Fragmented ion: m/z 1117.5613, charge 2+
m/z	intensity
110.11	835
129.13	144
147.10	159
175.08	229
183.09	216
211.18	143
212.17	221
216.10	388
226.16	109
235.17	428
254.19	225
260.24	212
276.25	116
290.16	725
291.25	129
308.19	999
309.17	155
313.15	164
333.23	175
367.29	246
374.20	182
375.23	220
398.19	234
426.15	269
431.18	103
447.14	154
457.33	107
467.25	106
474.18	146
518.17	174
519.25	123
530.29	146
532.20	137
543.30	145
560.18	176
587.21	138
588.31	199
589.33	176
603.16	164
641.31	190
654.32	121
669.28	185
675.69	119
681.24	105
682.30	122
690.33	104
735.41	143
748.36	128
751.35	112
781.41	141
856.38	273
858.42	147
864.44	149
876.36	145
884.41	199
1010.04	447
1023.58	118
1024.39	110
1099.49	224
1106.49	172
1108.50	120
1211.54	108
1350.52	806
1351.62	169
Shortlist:
1. TNPLYTGHPFGTTVTEETLR [0.99]
PTMs: none
Calculated monoisotopic mass: 2233.1015 Da
Precursor mass error: +2.9 ppm
Explained intensity: 34%
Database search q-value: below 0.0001
Observed mass: 2233.108 Da
Order not shown by the fragments: T1-N2, Y5-T6, G7-H8, P9-F10, G11-V14, T15-E16, E17-L19
Assignments:
110.11	immonium H
175.08	y1
216.10	b2
313.15	b3
398.19	a4
426.15	b4
518.17	y4
690.33	b6
748.36	y6
856.38	a8
884.41	b8
1010.04	y18^2
1106.49	y10
1108.50	precursor-18^2
1350.52	y12
1351.62	y12 isotope

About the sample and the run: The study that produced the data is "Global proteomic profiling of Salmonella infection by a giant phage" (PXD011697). The sample derives from Salmonella phage SPN3US. Recorded for this sample: material: cells; medium: M9CA medium with glucose. Digestion enzyme: trypsin. Spectrometer: Orbitrap Fusion Lumos. Fragment m/z values are accurate only to about 0.5.